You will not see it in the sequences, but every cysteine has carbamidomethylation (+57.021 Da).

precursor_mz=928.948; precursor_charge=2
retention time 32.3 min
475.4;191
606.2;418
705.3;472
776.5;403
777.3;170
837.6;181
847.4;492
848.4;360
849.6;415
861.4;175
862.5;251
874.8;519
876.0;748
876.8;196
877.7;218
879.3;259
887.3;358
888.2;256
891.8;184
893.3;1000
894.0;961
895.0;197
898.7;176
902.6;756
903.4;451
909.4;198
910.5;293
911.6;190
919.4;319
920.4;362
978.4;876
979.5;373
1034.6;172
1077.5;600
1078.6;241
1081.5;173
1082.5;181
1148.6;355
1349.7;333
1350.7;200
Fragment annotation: 475.4 [y4+]; 606.2 [y5+]; 705.3 [y6+]; 776.5 [y7+]; 777.3 [y7+ isotope]; 847.4 [y8+]; 861.4 [b9-H2O+]; 879.3 [b9+]; 919.4 [prec-H2O++]; 978.4 [y9+]; 979.5 [y9+ isotope]; 1077.5 [y10+]; 1078.6 [y10+ isotope]; 1081.5 [b11+]; 1148.6 [y11+]; 1349.7 [y13+]; 1350.7 [y13+ isotope]
Candidate sequences:
1. LSGSYNSAVMAAVMAQEK [firm, 99%]
Explained intensity: 41%; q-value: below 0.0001

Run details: Sample organism: Eubacterium limosum. Recorded for this sample: strain: ATCC 8486; genome: CP019962.1; material: cells; treatment: gamma-butyrobetaine as growth substrate; dose: 50 mM; medium: defined anaerobic low salt medium. Cleavage enzyme: trypsin. The measurements were made on Orbitrap Fusion. Fragment tolerance: 0.5 m/z.